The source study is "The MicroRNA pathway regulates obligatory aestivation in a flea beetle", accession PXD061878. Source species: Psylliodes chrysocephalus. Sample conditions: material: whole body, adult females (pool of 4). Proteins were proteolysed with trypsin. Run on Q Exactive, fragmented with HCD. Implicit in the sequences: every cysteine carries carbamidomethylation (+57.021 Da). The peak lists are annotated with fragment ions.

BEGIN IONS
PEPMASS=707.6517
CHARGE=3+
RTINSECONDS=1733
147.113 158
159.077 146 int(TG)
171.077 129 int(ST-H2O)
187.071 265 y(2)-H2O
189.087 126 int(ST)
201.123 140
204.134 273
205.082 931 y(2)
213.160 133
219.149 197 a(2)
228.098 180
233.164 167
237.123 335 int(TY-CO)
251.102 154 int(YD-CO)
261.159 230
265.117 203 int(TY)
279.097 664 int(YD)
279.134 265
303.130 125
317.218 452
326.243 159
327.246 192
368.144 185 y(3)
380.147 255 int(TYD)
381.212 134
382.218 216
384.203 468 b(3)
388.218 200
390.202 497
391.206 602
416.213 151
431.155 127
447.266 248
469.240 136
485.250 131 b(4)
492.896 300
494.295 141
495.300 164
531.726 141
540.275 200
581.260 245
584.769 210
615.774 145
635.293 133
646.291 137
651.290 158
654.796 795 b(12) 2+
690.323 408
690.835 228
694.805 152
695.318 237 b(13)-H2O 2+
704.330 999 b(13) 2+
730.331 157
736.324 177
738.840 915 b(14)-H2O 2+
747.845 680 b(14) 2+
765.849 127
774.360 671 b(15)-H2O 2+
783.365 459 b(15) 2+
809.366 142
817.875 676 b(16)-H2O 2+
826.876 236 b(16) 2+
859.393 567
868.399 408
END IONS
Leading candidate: FVHTNWTGHGGNVSASTYDA
Certainty: 90%
Modifications: none | Molecular formula: C93H129N27O31 | Precursor error: -0.7 ppm | Bonds covered: 9 of 19 | Source protein: 6-phosphogluconate dehydrogenase, decarboxylating (PSYICH_LOCUS13550, A0A9P0D8A9) | Protein positions: 462-481 | Observed mass: 2119.933 Da | Residues whose order the peaks leave open: F1-H3, N5-N12, D19-A20